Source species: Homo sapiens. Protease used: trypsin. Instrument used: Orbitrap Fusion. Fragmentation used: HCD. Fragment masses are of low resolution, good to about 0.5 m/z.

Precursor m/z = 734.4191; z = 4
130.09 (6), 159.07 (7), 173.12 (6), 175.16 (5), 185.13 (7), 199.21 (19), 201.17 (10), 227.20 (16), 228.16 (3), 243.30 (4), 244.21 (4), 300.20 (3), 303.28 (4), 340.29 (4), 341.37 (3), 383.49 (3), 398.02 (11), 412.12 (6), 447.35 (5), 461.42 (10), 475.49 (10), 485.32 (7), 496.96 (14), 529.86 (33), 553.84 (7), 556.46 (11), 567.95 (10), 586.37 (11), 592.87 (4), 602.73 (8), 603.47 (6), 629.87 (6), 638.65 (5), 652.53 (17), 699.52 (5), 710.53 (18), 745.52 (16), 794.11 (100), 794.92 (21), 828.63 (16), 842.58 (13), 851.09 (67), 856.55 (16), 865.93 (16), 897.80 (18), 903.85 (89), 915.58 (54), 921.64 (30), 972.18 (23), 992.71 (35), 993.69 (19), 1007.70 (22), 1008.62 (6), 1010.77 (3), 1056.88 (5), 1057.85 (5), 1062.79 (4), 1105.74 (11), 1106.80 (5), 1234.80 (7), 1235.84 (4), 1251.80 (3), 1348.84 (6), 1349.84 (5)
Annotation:
mz,ion
175.16,y1
303.28,y2
602.73,y11(2+)
652.53,y12(2+)
745.52,y14(2+)
794.11,y15(2+)
529.86,y15(3+)
851.09,y16(2+)
567.95,y16(3+)
915.58,y17(2+)
972.18,y18(2+)
1007.70,y19(2+)
903.85,y26(3+)
227.20,b2
340.29,b3
638.65,b6
921.64,b9
992.71,b10
496.96,b10(2+)
1105.74,b11
1234.80,b12
1348.84,b13
199.21,a2
461.42,y4 or b9(2+)
865.93,b17(2+) or y25(3+)
993.69,b10 iso1
1106.80,b11 iso1
1235.84,b12 iso1
1349.84,b13 iso1
Putative peptide: LLLAARAIVAIENPADVSVISSRNTGQR, near certain, 99%
Elemental formula: C126H220N40O40
Observed mass: 2933.647 Da
Residues whose order the peaks leave open: A4-R6, A7-V9, A15-D16, S18-G26